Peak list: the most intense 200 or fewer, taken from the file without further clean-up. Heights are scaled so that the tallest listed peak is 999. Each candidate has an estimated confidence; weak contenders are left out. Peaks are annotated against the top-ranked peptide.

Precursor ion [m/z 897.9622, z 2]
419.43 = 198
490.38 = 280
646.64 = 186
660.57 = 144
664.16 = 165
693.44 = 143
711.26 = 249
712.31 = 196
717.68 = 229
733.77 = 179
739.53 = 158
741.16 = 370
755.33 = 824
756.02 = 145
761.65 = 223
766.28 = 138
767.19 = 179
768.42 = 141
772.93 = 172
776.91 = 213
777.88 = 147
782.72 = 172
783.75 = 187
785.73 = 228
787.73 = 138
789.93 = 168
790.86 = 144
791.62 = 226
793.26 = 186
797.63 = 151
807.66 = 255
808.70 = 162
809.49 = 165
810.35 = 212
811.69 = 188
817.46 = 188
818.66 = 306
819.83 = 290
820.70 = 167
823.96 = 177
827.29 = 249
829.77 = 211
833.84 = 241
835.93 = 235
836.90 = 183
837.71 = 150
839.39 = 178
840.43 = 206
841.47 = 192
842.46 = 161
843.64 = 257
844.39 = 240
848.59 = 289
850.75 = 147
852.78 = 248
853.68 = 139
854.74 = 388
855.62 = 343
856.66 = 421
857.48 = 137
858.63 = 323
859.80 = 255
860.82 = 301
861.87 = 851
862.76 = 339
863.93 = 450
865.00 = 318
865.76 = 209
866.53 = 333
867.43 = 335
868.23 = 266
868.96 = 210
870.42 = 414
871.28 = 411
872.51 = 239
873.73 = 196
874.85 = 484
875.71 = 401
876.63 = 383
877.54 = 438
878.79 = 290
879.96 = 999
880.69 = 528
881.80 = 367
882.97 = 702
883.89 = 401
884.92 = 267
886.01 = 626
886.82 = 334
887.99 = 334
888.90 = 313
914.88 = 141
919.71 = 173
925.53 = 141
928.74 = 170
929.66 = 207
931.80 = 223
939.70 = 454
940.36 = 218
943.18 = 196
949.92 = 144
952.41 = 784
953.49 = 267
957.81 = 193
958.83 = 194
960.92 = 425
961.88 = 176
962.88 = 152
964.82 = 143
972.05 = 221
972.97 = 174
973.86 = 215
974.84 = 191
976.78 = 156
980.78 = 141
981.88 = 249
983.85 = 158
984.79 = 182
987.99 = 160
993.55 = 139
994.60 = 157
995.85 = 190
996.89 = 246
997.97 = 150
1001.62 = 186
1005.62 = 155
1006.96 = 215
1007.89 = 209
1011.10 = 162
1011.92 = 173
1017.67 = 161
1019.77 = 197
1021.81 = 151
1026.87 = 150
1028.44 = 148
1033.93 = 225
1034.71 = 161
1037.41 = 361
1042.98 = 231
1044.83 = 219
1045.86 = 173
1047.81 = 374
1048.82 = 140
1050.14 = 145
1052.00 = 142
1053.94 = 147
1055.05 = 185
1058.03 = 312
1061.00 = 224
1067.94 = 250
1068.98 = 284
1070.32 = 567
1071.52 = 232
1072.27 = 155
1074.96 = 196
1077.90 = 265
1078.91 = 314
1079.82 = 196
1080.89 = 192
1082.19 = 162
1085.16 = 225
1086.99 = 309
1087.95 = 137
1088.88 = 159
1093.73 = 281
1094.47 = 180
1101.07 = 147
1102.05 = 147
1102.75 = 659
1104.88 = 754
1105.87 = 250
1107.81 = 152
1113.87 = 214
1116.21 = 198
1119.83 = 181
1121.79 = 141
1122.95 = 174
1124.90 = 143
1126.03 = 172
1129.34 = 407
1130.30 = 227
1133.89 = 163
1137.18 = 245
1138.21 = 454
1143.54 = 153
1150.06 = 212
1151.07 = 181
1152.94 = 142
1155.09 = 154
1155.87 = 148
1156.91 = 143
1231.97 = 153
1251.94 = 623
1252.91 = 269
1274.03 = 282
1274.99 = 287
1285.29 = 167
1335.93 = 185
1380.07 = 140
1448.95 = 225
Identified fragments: 646.64 y5 | 717.68 y6 | 960.92 y8 | 1047.81 y9 | 1104.88 y10 | 1251.94 y11 | 1380.07 y12 | 741.16 y13++ | 1078.91 b11 | 1335.93 b13 | 1448.95 b14 | 961.88 y8 iso1 | 1048.82 y9 iso1 | 1079.82 b11 iso1 | 1105.87 y10 iso1 | 1252.91 y11 iso1
Peptide: AAATTQFGSGWAWLSLK
Chance of being right: 90%
Error: -0.1 ppm; Backbone bonds with an ion: 10 of 16; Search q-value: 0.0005; Observed mass: 1793.910 Da; Order taken from the database: A1-T4, G10-W11, S15-K17

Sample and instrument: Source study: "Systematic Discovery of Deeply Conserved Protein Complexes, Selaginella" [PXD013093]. In terms of species, the sample is from Selaginella moellendorffii. Sample details: run type: fraction series; material: green tissue; extract: native protein extract, size exclusion chromatography; fraction: SEC fraction 23. Digestion protease: trypsin. For these measurements the instrument was Orbitrap Fusion Lumos. Expect fragment mass errors of up to 0.5 m/z.